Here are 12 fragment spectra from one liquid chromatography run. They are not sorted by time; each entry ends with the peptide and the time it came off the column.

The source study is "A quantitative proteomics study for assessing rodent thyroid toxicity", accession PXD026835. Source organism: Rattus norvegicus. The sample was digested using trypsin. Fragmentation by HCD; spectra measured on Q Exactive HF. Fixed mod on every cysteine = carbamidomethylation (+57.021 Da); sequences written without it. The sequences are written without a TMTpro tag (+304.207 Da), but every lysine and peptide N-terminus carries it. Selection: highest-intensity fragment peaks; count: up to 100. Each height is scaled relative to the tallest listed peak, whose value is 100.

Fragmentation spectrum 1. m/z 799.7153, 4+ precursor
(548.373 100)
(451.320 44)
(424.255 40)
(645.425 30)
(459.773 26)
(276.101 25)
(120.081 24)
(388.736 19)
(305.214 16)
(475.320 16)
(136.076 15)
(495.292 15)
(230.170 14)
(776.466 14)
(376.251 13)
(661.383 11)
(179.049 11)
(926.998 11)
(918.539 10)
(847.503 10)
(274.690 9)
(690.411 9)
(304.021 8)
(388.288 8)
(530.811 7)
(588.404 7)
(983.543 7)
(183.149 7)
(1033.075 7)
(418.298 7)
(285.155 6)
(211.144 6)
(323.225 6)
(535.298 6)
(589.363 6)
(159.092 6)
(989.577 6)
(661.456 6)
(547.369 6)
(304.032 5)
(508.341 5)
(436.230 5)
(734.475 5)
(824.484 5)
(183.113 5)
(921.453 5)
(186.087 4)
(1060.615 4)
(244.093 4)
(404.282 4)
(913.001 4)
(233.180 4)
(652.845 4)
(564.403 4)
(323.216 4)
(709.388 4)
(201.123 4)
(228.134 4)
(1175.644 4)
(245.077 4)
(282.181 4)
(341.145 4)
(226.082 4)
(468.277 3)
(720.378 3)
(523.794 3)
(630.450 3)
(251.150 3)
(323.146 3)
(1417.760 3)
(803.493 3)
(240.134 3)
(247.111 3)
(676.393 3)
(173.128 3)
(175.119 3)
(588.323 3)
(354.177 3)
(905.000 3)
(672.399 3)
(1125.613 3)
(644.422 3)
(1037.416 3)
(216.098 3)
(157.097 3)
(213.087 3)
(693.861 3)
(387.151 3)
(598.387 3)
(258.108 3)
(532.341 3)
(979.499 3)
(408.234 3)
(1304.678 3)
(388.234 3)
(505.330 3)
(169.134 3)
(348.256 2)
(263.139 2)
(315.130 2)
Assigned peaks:
451.320 → y(1) +K
548.373 → y(2) +P
274.690 → y(2)²⁺
734.475 → y(4) +SV
376.251 → b(1) +A
475.320 → b(2) +V
588.404 → b(3) +L
645.425 → b(4) +G
776.466 → b(5) +M
847.503 → b(6) +A
918.539 → b(7) +A
989.577 → b(8) +A
1060.615 → b(9) +A
1175.644 → b(10) +D
1304.678 → b(11) +E
1417.760 → b(12) +L
926.998 → b(16)²⁺
983.543 → b(17)²⁺ +L
1033.075 → b(18)²⁺ +V
1125.613 → b(20)²⁺ +QG
348.256 → a(1)
258.108 → int AAD
285.155 → int VQG
323.146 → int GQH
387.151 → int AADE
436.230 → int LGQH
305.214 → intact tag
Proposed peptide: AVLGMAAAADELLGQHLVQGVISVPK 99%
tR = 118.7 min

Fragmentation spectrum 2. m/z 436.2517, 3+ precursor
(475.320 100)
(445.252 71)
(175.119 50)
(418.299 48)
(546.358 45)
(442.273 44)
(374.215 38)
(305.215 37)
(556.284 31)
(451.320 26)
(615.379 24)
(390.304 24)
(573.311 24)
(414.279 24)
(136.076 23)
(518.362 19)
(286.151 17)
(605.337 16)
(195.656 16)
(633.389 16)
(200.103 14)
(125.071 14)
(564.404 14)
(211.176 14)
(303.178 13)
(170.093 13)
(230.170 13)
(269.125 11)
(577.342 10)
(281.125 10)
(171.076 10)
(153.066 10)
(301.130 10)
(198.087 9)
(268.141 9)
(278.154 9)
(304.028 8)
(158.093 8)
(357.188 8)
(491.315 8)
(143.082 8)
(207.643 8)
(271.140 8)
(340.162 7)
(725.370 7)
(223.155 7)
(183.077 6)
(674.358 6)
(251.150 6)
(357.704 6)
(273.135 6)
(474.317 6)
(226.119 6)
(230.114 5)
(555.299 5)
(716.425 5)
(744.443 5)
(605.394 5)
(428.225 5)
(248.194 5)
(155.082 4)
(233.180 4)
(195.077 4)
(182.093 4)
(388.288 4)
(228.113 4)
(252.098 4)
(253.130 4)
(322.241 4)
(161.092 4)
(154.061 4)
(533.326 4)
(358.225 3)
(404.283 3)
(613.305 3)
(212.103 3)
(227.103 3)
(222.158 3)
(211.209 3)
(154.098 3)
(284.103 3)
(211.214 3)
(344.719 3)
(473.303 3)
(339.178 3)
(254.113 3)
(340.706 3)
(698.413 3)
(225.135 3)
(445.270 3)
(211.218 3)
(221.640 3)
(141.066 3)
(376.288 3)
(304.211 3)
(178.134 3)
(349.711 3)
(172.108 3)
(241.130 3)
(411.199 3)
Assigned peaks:
175.119 → y(1) +R
303.178 → y(2) +Q
374.215 → y(3) +A
445.252 → y(4) +A
573.311 → y(5) +Q
674.358 → y(6) +T
418.299 → b(1) +I
475.320 → b(2) +G
546.358 → b(3) +A
633.389 → b(4) +S
158.093 → y(1)-NH3
286.151 → y(2)-NH3
357.188 → y(3)-NH3
428.225 → y(4)-NH3
556.284 → y(5)-NH3
615.379 → b(4)-H2O
716.425 → b(5)-H2O
390.304 → a(1)
518.362 → a(3)
605.394 → a(4)
143.082 → int AA
172.108 → int QA-CO
200.103 → int QA
212.103 → int TQ-H2O
230.114 → int TQ
271.140 → int QAA
305.215 → intact tag
Proposed peptide: IGASTQAAQR 99%
tR = 32.0 min

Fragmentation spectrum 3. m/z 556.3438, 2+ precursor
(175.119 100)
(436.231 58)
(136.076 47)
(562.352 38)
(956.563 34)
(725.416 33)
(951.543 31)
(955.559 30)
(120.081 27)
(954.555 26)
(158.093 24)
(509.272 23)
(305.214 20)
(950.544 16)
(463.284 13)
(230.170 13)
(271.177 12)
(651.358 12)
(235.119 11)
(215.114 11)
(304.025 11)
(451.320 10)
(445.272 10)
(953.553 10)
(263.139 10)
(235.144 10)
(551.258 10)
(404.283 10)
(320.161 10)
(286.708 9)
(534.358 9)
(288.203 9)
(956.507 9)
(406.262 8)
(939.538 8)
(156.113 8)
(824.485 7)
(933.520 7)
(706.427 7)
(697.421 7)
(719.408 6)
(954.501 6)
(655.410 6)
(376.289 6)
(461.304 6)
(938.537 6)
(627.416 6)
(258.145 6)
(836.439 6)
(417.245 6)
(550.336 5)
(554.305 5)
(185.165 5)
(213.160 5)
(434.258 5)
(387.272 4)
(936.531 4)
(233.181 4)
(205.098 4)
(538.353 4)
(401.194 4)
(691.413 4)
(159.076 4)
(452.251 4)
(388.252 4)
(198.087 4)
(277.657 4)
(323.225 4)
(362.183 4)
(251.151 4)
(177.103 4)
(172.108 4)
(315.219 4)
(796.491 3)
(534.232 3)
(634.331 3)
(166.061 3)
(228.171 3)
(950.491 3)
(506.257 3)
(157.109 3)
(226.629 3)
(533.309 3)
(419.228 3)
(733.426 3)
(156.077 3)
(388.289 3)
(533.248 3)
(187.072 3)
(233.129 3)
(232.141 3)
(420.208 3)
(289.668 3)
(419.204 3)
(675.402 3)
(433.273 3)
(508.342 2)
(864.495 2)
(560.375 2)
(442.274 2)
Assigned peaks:
175.119 → y(1) +R
288.203 → y(2) +L
387.272 → y(3) +V
550.336 → y(4) +Y
706.427 → y(6) +GV
406.262 → b(1) +T
463.284 → b(2) +G
562.352 → b(3) +V
725.416 → b(4) +Y
824.485 → b(5) +V
157.109 → y(1)-H2O
158.093 → y(1)-NH3
271.177 → y(2)-NH3
533.309 → y(4)-NH3
445.272 → b(2)-H2O
534.358 → a(3)
697.421 → a(4)
796.491 → a(5)
320.161 → int GVY
419.228 → int GVYV
136.076 → imm(Y)
305.214 → intact tag
Proposed peptide: TGVYVLR 99%
Probable second peptide in the scan: M(+15.99)GPLINAPHLER/3 at m/z 556.65, with y(3) 417.245, b(2) 509.272, y(4) 554.305, y(5) 651.358, b(4) 719.408, y(7) 836.439
tR = 54.4 min

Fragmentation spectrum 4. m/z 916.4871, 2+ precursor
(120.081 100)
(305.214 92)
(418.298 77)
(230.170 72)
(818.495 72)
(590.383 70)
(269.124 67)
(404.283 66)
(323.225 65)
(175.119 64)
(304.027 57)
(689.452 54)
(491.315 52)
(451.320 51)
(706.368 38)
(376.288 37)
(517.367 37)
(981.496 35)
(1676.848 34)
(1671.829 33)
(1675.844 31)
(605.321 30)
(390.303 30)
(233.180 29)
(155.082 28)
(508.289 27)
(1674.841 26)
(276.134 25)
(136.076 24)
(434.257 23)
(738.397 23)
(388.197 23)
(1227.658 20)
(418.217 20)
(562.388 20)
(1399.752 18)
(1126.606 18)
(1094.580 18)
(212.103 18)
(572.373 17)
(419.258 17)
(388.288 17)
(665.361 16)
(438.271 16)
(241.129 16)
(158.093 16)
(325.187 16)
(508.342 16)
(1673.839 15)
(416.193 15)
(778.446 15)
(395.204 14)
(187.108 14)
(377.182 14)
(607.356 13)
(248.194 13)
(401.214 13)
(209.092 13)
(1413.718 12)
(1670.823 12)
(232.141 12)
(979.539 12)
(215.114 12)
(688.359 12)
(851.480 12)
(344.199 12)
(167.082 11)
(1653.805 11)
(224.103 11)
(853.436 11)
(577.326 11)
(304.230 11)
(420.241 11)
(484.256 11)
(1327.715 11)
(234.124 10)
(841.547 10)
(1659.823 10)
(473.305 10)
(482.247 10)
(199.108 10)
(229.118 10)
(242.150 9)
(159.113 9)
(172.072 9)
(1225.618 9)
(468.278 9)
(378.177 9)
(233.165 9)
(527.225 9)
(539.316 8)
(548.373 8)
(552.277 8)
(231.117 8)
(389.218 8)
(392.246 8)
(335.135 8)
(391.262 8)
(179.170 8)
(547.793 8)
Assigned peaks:
175.119 → y(1) +R
232.141 → y(2) +G
395.204 → y(3) +Y
508.289 → y(4) +L
607.356 → y(5) +V
738.397 → y(6) +M
851.480 → y(7) +L
979.539 → y(8) +Q
1126.606 → y(9) +F
1227.658 → y(10) +T
1413.718 → y(12) +GE
419.258 → b(1) +N
605.321 → b(3) +GE
706.368 → b(4) +T
853.436 → b(5) +F
981.496 → b(6) +Q
1094.580 → b(7) +L
1225.618 → b(8) +M
158.093 → y(1)-NH3
215.114 → y(2)-NH3
378.177 → y(3)-NH3
688.359 → b(4)-H2O
391.262 → a(1)
577.326 → a(3)
344.199 → int LMV
377.182 → int TFQ
389.218 → int FQL
120.081 → imm(F)
136.076 → imm(Y)
305.214 → intact tag
Proposed peptide: NGETFQLMVLYGR 99%
tR = 94.6 min

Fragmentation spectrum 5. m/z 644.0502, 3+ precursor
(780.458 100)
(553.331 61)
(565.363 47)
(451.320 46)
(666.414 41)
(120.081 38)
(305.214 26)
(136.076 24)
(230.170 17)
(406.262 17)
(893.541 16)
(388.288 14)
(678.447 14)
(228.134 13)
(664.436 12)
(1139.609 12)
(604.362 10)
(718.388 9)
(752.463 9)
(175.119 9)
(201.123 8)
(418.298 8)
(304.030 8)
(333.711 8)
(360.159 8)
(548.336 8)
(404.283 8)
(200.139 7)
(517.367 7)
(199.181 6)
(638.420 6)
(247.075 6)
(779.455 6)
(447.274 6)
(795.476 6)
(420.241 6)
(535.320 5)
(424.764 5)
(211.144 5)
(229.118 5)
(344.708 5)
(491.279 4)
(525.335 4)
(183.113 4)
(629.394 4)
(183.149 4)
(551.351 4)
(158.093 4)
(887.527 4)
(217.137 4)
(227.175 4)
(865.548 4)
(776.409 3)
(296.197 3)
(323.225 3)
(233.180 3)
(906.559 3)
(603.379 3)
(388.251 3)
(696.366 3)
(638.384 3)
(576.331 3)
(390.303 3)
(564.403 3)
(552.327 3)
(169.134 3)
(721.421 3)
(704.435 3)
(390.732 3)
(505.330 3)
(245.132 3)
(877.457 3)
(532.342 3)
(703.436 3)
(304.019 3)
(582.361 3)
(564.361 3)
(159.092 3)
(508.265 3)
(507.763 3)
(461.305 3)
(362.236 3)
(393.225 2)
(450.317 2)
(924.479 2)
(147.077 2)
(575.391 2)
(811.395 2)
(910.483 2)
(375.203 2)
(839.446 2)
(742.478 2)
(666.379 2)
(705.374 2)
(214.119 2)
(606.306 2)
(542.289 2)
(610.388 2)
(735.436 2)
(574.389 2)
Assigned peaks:
451.320 → y(1) +K
565.363 → y(2) +N
678.447 → y(3) +L
906.559 → y(5) +DL
406.262 → b(1) +T
553.331 → b(2) +F
666.414 → b(3) +L
780.458 → b(4) +N
893.541 → b(5) +L
1139.609 → b(7) +MD
548.336 → y(2)-NH3
535.320 → b(2)-H2O
525.335 → a(2)
638.420 → a(3)
752.463 → a(4)
865.548 → a(5)
199.181 → int LL-CO
200.139 → int LN-CO
201.123 → int DL-CO
217.137 → int LM-CO
227.175 → int LL
228.134 → int LN
229.118 → int DL
245.132 → int LM
247.075 → int MD
360.159 → int LMD
375.203 → int FLN
120.081 → imm(F)
305.214 → intact tag
Proposed peptide: TFLNLMDLLNK 99%
tR = 117.6 min

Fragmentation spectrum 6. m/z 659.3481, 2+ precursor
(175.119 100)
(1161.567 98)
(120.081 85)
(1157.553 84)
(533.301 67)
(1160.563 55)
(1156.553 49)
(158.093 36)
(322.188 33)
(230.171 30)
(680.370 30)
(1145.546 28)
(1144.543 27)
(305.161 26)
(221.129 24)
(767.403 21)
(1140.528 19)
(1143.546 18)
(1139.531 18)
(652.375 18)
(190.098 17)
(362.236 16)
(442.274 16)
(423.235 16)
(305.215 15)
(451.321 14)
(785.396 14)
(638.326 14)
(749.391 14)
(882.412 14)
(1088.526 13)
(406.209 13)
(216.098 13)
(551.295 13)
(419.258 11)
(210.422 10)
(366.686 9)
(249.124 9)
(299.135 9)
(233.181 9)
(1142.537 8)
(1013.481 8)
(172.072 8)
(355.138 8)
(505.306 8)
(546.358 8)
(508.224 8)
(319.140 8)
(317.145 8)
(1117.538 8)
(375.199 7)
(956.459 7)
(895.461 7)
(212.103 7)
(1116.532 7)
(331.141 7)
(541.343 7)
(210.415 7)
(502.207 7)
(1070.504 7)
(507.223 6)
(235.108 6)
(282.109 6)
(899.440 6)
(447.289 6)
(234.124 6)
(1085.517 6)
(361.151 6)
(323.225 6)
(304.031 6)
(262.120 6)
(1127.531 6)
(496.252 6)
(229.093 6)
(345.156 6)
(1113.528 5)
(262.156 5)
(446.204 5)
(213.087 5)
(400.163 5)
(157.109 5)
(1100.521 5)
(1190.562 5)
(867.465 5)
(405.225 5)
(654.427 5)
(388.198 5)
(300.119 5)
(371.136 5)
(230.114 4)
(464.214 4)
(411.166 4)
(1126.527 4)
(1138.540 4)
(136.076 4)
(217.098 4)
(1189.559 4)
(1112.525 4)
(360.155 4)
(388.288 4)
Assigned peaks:
175.119 → y(1) +R
322.188 → y(2) +F
423.235 → y(3) +T
551.295 → y(4) +Q
638.326 → y(5) +S
785.396 → y(6) +F
899.440 → y(7) +N
956.459 → y(8) +G
362.236 → b(1) +G
419.258 → b(2) +G
533.301 → b(3) +N
680.370 → b(4) +F
767.403 → b(5) +S
895.461 → b(6) +Q
157.109 → y(1)-H2O
158.093 → y(1)-NH3
305.161 → y(2)-NH3
405.225 → y(3)-H2O
406.209 → y(3)-NH3
882.412 → y(7)-NH3
749.391 → b(5)-H2O
505.306 → a(3)
652.375 → a(4)
867.465 → a(6)
299.135 → int SQT-H2O
317.145 → int SQT
319.140 → int GNF
464.214 → int FSQT
120.081 → imm(F)
305.215 → intact tag
Proposed peptide: GGNFSQTFR 99%
tR = 49.3 min

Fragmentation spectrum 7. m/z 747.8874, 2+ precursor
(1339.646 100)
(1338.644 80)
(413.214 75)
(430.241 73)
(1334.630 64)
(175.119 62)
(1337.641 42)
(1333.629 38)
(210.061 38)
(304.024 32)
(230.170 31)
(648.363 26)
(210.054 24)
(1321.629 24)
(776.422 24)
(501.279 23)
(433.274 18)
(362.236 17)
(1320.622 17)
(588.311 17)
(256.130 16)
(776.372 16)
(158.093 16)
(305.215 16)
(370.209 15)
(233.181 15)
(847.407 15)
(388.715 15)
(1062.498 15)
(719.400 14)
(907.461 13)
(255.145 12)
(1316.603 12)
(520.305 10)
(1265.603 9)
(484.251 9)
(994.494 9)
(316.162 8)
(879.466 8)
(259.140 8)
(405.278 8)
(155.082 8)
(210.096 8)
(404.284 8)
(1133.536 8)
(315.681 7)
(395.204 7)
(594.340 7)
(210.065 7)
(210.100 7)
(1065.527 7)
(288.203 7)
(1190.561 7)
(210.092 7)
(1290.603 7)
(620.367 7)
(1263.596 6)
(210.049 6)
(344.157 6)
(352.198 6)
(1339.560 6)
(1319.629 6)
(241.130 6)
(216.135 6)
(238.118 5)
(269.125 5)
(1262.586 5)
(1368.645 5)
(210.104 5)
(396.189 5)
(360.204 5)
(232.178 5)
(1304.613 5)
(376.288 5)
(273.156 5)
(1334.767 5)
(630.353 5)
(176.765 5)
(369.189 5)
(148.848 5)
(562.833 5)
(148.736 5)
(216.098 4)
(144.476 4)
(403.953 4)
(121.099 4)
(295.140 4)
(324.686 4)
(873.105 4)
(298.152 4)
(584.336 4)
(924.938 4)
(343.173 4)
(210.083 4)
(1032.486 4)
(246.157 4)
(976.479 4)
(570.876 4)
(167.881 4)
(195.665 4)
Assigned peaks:
175.119 → y(1) +R
430.241 → y(4) +PGT
501.279 → y(5) +A
588.311 → y(6) +S
776.372 → y(8) +GM
847.407 → y(9) +A
1062.498 → y(11) +SQ
1133.536 → y(12) +A
362.236 → b(1) +G
433.274 → b(2) +A
520.305 → b(3) +S
648.363 → b(4) +Q
719.400 → b(5) +A
776.422 → b(6) +G
907.461 → b(7) +M
994.494 → b(8) +S
1065.527 → b(9) +A
158.093 → y(1)-NH3
259.140 → y(2)-NH3
316.162 → y(3)-NH3
413.214 → y(4)-NH3
484.251 → y(5)-NH3
630.353 → b(4)-H2O
976.479 → b(8)-H2O
405.278 → a(2)
620.367 → a(4)
879.466 → a(7)
238.118 → int SAP-H2O
256.130 → int SAP
344.157 → int SQAG
305.215 → intact tag
Proposed peptide: GASQAGMSAPGTR 99%
tR = 33.2 min

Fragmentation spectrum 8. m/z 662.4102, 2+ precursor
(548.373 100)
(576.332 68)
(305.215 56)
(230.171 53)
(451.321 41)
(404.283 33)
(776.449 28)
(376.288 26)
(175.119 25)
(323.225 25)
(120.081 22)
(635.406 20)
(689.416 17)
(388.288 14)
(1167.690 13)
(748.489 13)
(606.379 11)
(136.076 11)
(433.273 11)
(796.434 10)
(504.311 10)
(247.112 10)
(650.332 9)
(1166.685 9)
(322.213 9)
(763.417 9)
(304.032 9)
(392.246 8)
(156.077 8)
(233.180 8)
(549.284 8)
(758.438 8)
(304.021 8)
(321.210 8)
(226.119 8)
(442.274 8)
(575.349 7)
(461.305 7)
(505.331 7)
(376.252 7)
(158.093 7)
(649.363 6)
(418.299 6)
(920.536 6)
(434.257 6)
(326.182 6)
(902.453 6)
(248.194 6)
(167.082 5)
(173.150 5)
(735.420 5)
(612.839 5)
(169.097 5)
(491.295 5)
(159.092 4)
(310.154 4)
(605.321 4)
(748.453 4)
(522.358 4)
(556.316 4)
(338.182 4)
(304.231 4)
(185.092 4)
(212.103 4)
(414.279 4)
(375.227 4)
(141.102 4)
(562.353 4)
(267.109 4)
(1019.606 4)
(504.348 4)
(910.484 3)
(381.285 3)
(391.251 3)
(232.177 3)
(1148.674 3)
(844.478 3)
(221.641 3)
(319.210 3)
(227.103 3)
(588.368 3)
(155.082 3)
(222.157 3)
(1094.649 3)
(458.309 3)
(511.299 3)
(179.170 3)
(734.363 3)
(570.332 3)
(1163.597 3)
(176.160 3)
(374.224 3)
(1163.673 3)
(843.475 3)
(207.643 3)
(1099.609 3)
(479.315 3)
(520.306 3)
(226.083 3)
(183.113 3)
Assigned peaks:
451.321 → y(1) +K
548.373 → y(2) +P
635.406 → y(3) +S
748.489 → y(4) +L
920.536 → y(6) +GD
404.283 → b(1) +V
461.305 → b(2) +G
576.332 → b(3) +D
689.416 → b(4) +L
776.449 → b(5) +S
758.438 → b(5)-H2O
376.288 → a(1)
748.453 → a(5)
305.215 → intact tag
Proposed peptide: VGDLSPK 99%
tR = 57.2 min

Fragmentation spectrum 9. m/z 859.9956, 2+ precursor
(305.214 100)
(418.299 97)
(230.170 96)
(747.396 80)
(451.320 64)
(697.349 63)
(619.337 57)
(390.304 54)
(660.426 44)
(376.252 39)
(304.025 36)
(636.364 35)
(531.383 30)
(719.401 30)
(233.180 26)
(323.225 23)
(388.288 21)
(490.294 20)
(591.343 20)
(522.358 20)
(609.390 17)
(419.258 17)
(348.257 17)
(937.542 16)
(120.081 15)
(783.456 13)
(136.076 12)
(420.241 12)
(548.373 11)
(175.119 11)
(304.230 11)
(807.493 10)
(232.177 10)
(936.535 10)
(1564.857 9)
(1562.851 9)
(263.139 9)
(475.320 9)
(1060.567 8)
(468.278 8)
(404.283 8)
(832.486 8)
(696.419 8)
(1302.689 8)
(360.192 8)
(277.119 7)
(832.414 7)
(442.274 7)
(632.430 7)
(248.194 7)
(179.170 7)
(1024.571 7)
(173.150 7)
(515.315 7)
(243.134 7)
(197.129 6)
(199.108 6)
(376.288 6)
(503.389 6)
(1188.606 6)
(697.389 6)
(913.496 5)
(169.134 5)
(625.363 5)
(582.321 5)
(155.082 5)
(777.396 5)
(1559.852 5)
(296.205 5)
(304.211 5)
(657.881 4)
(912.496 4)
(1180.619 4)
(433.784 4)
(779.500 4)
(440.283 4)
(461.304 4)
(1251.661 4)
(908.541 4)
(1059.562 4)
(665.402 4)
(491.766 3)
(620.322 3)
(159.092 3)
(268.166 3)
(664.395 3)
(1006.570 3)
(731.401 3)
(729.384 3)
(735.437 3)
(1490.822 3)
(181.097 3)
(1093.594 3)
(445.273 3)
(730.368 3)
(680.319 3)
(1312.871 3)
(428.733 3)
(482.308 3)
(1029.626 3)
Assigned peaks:
451.320 → y(1) +K
522.358 → y(2) +A
609.390 → y(3) +S
696.419 → y(4) +S
783.456 → y(5) +S
912.496 → y(6) +E
1059.562 → y(7) +F
1188.606 → y(8) +E
418.299 → b(1) +L
531.383 → b(2) +L
660.426 → b(3) +E
807.493 → b(4) +F
936.535 → b(5) +E
390.304 → a(1)
503.389 → a(2)
632.430 → a(3)
779.500 → a(4)
908.541 → a(5)
120.081 → imm(F)
305.214 → intact tag
Proposed peptide: LLEFESSSAK 99%
tR = 79.0 min

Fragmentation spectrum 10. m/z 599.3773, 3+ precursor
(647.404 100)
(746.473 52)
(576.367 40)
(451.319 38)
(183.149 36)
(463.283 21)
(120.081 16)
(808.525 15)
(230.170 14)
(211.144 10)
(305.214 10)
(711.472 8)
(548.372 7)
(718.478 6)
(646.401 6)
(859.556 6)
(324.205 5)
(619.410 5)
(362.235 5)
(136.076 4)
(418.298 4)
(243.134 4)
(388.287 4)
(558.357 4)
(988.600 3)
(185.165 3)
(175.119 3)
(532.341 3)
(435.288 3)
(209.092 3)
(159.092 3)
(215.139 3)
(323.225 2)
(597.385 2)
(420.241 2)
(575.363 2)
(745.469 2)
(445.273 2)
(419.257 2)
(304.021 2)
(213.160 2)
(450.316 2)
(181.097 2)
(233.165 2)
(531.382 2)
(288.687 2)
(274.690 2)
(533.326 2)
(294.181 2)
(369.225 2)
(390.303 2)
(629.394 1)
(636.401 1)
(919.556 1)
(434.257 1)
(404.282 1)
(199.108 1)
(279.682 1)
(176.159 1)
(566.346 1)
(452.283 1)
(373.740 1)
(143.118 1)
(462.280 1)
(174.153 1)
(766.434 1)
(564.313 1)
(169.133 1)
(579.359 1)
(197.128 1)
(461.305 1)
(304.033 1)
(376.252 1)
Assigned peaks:
451.319 → y(1) +K
711.472 → y(3) +IF
808.525 → y(4) +P
575.363 → y(7)²⁺ +VIE
362.235 → b(1) +G
463.283 → b(2) +T
576.367 → b(3) +I
647.404 → b(4) +A
746.473 → b(5) +V
859.556 → b(6) +I
988.600 → b(7) +E
919.556 → y(5)-H2O
445.273 → b(2)-H2O
558.357 → b(3)-H2O
629.394 → b(4)-H2O
435.288 → a(2)
548.372 → a(3)
619.410 → a(4)
718.478 → a(5)
183.149 → int PI-CO
185.165 → int VI-CO
197.128 → int TI-H2O
211.144 → int PI
213.160 → int VI
215.139 → int TI
243.134 → int IE
120.081 → imm(F)
305.214 → intact tag
Proposed peptide: GTIAVIEPIFK 99%
tR = 96.7 min

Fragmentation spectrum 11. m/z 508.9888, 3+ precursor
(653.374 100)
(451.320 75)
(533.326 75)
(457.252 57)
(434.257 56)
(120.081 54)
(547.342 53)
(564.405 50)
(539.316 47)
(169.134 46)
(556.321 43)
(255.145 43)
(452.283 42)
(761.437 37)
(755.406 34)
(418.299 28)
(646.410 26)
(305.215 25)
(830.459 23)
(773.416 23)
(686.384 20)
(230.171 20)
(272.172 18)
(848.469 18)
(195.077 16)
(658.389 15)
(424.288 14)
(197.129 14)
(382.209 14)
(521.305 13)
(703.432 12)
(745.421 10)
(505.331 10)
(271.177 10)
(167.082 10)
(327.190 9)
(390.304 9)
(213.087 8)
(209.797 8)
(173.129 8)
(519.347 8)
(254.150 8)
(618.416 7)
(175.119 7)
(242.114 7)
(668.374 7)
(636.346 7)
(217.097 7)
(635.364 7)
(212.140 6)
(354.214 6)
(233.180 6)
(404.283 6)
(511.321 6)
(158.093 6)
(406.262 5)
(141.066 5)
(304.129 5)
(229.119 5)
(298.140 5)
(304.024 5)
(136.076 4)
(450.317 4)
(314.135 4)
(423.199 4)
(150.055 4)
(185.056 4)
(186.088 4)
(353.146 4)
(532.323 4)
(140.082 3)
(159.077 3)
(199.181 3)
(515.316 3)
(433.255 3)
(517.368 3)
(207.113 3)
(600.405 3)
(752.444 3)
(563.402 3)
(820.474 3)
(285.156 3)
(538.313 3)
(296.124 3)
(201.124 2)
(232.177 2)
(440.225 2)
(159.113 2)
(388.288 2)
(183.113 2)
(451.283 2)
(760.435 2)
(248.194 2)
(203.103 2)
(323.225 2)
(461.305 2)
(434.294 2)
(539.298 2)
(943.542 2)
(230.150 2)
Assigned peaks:
451.320 → y(1) +K
564.405 → y(2) +I
434.257 → b(1) +E
533.326 → b(2) +V
646.410 → b(3) +I
761.437 → b(4) +D
848.469 → b(5) +S
434.294 → y(1)-NH3
515.316 → b(2)-H2O
830.459 → b(5)-H2O
943.542 → b(6)-H2O
406.262 → a(1)
505.331 → a(2)
618.416 → a(3)
820.474 → a(5)
305.215 → intact tag
Proposed peptide: EVIDSIIK 99%
tR = 82.4 min

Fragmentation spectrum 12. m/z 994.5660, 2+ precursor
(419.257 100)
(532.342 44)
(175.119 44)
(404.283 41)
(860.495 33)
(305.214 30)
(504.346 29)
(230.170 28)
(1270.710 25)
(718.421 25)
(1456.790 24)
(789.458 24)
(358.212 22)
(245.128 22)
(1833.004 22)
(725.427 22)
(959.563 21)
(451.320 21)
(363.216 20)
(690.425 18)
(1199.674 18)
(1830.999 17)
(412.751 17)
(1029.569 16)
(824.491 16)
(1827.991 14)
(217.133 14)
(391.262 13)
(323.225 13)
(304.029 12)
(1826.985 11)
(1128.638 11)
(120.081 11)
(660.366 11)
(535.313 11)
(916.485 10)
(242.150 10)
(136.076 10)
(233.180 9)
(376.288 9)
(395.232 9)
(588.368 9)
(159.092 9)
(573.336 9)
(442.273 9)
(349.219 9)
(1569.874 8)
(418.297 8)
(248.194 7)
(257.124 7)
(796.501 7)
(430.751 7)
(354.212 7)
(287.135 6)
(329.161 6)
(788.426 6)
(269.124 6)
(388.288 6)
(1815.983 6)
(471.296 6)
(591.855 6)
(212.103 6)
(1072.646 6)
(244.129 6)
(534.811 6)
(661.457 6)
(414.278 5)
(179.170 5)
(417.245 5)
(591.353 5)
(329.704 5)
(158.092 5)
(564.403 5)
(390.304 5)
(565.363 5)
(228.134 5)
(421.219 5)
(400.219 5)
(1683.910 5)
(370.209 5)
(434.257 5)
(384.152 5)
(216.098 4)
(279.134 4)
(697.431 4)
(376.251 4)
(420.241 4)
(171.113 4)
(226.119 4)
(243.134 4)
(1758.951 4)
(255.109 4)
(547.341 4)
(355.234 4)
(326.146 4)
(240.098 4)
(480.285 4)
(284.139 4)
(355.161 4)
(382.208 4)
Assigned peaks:
175.119 → y(1) +R
417.245 → y(3) +LE
573.336 → y(5) +GV
660.366 → y(6) +S
788.426 → y(7) +Q
916.485 → y(8) +Q
1029.569 → y(9) +L
1128.638 → y(10) +V
1199.674 → y(11) +A
1270.710 → y(12) +A
1456.790 → y(13) +W
1569.874 → y(14) +L
419.257 → b(1) +N
532.342 → b(2) +L
718.421 → b(3) +W
789.458 → b(4) +A
860.495 → b(5) +A
959.563 → b(6) +V
1072.646 → b(7) +L
158.092 → y(1)-NH3
287.135 → y(2)-NH3
400.219 → y(3)-NH3
391.262 → a(1)
504.346 → a(2)
690.425 → a(3)
171.113 → int AV
216.098 → int QS
226.119 → int SGV-H2O
242.150 → int LQ
243.134 → int LE
244.129 → int SGV
257.124 → int QQ
329.161 → int WAA
355.234 → int AAVL
370.209 → int LQQ
159.092 → imm(W)
305.214 → intact tag
Proposed peptide: NLWAAVLQQSGVLER 99%
tR = 111.2 min